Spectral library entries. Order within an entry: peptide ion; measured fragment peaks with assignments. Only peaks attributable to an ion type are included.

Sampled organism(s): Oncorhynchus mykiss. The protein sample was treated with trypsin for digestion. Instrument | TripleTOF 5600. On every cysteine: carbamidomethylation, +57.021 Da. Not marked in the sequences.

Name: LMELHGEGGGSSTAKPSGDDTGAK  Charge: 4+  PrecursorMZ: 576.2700
pic 2039.9445 / 12 [y22-H2O]
pic 1137.5010 / 3 [b12-H2O]
pic 1046.5111 / 8 [y11]
pic 1005.4556 / 7 [b21-H2O 2+]
pic 981.4356 / 5 [b10]
pic 975.4670 / 6 [y10]
pic 847.3815 / 100 [y9]
pic 839.8779 / 22 [y19 2+]
pic 829.3845 / 10 [y9-H2O]
pic 750.3246 / 16 [y8]
pic 746.8613 / 7 [y17 2+]
pic 730.3376 / 32 [y23 3+]
pic 686.6432 / 30 [y22 3+]
pic 605.9395 / 13 [y20 3+]
pic 566.2632 / 10 [b18 3+]
pic 380.1940 / 15 [int(ELH)]
pic 376.2139 / 20 [y4]
pic 374.1771 / 5 [b3]
pic 357.1373 / 7 [int(PSGD)]
pic 261.0892 / 8 [int(ME)]
pic 218.1525 / 5 [y2]
pic 217.1374 / 33 [a2]
Confidence: very strong